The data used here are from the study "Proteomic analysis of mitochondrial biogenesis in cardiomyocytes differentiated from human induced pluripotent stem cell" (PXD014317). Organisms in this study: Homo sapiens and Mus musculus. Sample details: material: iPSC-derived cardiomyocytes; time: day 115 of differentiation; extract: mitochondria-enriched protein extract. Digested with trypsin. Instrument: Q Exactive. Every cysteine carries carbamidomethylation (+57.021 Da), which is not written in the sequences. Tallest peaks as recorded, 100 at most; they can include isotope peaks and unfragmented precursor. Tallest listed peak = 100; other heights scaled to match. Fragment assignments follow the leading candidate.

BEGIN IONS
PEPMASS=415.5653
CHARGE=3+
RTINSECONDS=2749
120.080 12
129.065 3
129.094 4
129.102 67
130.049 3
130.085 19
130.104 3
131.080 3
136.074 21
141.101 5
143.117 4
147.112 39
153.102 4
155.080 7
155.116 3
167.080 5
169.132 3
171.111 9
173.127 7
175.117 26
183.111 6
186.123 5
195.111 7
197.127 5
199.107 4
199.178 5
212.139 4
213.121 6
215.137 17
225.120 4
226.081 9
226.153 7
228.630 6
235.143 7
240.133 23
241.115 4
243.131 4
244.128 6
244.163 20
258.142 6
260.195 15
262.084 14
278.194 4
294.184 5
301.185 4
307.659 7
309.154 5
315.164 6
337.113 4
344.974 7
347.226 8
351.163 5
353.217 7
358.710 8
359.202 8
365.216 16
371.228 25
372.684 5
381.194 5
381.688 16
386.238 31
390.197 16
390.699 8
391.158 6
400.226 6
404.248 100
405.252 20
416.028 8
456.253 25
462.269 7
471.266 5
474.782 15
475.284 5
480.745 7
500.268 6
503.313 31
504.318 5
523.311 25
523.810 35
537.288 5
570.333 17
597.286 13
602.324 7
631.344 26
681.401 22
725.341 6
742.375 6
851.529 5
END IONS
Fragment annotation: y1-H2O 129.102, y1-NH3 130.085, y1-H2O isotope 130.104, y1 147.112, b2-H2O 240.133, b2-NH3 241.115, internal VGS 244.128, b2 258.142, y2 260.195, b5 2+ 307.659, y3 347.226, b3-H2O 353.217, b3 371.228, y4-H2O 386.238, y4 404.248, y4 isotope 405.252, b4 500.268, y5 503.313, y5 isotope 504.318, b5-NH3 597.286, b6-NH3 725.341, b6 742.375
Best hit: KELENQVGSLK
Chance of being right: 0.99
Calculated monoisotopic mass: 1243.6772 Da; Bonds covered: 9 of 10; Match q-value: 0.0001; Species: Homo sapiens; Observed mass: 1243.674 Da; Residues the ladder does not order: K1-E2